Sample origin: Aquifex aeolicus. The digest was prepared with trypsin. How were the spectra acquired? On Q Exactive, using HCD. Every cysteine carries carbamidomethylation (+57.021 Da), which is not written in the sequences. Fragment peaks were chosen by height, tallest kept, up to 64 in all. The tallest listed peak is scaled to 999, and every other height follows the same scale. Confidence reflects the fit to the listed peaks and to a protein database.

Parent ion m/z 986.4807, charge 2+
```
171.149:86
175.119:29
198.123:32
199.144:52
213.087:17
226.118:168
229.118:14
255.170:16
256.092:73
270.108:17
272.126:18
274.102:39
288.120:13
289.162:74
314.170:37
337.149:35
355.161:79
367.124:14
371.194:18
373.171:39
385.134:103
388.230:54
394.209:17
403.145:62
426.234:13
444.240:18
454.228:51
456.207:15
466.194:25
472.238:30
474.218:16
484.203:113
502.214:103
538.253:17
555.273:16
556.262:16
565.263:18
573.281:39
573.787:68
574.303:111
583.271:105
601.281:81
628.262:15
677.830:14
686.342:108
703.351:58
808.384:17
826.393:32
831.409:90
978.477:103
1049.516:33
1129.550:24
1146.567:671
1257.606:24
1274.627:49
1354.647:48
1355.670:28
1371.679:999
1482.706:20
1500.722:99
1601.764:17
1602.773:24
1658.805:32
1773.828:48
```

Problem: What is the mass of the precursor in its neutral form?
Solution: 1970.947 Da, found by subtracting 1.00728 from the m/z and multiplying the difference by 2.

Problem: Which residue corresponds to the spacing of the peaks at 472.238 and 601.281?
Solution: For a gap of 129.043, the match is glutamate (E), with residue mass 129.043.

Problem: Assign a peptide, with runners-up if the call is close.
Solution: {"VVDGTEPQPAFQEWVNR": "99%"}

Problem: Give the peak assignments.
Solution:
- 171.15: a2
- 175.12: y1
- 198.12: int PQ-CO
- 199.14: b2
- 226.12: int PQ
- 256.09: int DGT-H2O
- 270.11: int GTE-H2O
- 272.13: int VDG
- 274.10: int DGT
- 288.12: int GTE
- 289.16: y2
- 314.17: b3
- 337.15: int EPQ-H2O
- 355.16: int EPQ
- 371.19: b4
- 373.17: int VDGT
- 388.23: y3
- 394.21: int PQPA
- 403.15: int DGTE
- 454.23: b5-H2O
- 456.21: int TEPQ
- 472.24: b5
- 573.79: y9++
- 583.27: b6-H2O
- 601.28: b6
- 677.83: y11-NH3++
- 686.34: y11++
- 703.35: y5
- 808.38: b8-H2O
- 826.39: b8
- 831.41: y6
- 978.48: y7
- 1049.52: y8
- 1129.55: y9-NH3
- 1146.57: y9
- 1257.61: y10-NH3
- 1274.63: y10
- 1354.65: y11-NH3
- 1371.68: y11
- 1482.71: y12-H2O
- 1500.72: y12
- 1601.76: y13
- 1602.77: y13 13C
- 1658.81: y14
- 1773.83: y15

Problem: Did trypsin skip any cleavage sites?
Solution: It has none.

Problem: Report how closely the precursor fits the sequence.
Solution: We calculate m/z 986.4816, so the error is -0.9 ppm.

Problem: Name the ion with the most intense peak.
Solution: You are looking at y11 at m/z 1371.679, which corresponds to the last 11 residues (PQPAFQEWVNR), charge 1+.